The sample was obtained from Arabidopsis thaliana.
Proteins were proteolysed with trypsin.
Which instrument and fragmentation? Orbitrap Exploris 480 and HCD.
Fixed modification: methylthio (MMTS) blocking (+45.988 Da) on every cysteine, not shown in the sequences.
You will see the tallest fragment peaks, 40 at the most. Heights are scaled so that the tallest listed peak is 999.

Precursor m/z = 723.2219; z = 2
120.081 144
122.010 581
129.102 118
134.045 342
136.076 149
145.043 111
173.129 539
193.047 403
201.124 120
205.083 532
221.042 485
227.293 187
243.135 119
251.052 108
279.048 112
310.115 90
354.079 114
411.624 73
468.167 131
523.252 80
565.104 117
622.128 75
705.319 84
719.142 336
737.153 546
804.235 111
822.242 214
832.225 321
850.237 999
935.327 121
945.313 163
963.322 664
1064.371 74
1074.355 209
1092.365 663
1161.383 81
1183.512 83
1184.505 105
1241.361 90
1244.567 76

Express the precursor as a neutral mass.
1444.429 Da, obtained as 2 × (m/z − 1.00728).

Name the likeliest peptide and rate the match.
ECCHGDLLECAD
Estimated confidence: very high

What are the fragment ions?
  850.237 b(7)
  963.322 b(8)
  1092.365 b(9)
  737.153 b(6)
  205.083 y(2)
  221.042 int. CA
  193.047 int. CA-CO
  134.045 y(1)
  719.142 b(6)-H2O
  832.225 b(7)-H2O
  822.242 a(7)
  1074.355 b(9)-H2O
  945.313 b(8)-H2O
  935.327 a(8)
  243.135 int. LE
  565.104 b(4)
  354.079 y(3)
  279.048 b(2)
  251.052 a(2)
  310.115 int. HGD
  1241.361 b(10)
  622.128 b(5)
  1064.371 a(9)

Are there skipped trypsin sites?
None were missed.

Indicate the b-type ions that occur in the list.
b2, b4, b5, b6, b7, b8, b9 and b10.

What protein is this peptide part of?
Albumin (ALB, P02769, Bos taurus), residues 267 to 278 (shared; other genes: 1).

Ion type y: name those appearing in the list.
y1, y2 and y3.